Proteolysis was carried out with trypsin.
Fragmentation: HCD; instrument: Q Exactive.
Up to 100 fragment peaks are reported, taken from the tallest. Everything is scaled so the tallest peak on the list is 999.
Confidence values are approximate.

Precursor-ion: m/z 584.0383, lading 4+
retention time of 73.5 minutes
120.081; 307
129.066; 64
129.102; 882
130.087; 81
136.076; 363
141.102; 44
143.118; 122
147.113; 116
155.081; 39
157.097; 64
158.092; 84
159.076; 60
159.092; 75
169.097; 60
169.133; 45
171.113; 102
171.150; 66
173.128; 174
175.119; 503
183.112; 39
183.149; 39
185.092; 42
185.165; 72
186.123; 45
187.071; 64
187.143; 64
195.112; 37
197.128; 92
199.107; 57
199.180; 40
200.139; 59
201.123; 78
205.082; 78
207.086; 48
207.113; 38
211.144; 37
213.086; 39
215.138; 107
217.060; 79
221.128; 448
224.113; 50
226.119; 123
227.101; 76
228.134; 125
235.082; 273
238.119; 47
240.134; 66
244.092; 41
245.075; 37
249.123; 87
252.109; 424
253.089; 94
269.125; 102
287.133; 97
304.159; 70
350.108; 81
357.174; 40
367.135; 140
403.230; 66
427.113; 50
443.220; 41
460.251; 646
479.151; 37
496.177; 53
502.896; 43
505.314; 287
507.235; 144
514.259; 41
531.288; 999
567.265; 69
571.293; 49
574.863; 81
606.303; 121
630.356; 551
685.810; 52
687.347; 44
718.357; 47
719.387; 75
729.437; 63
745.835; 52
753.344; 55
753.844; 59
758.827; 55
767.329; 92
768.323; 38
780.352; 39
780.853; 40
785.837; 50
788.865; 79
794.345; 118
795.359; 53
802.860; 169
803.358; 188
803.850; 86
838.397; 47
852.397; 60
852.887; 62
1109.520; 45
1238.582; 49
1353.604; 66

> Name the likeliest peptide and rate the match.
NHDEGTKDRPYGYAVVAGVER (confidence 99%)

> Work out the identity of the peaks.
{"internal AG": 129.066, "internal GV-CO": 129.102, "imm(Y)": 136.076, "internal AV-CO": 143.118, "internal GV": 157.097, "y1-NH3": 158.092, "internal GT": 159.076, "internal AV": 171.113, "y1": 175.119, "internal EG": 187.071, "a2": 224.113, "internal VAG": 228.134, "b2-NH3": 235.082, "internal DE": 245.075, "b2": 252.109, "y2-NH3": 287.133, "y2": 304.159, "b3-NH3": 350.108, "internal AGVE": 357.174, "b3": 367.135, "y3": 403.230, "y4-NH3": 443.220, "y4": 460.251, "b4-NH3": 479.151, "b4": 496.177, "y5-NH3": 514.259, "y5": 531.288, "y6": 630.356, "b12++": 685.810, "y7": 729.437, "b13-NH3++": 758.827, "b13++": 767.329, "b14-NH3++": 794.345, "b14++": 802.860, "b14++ iso1": 803.358, "b15++": 852.397, "b12-NH3": 1353.604}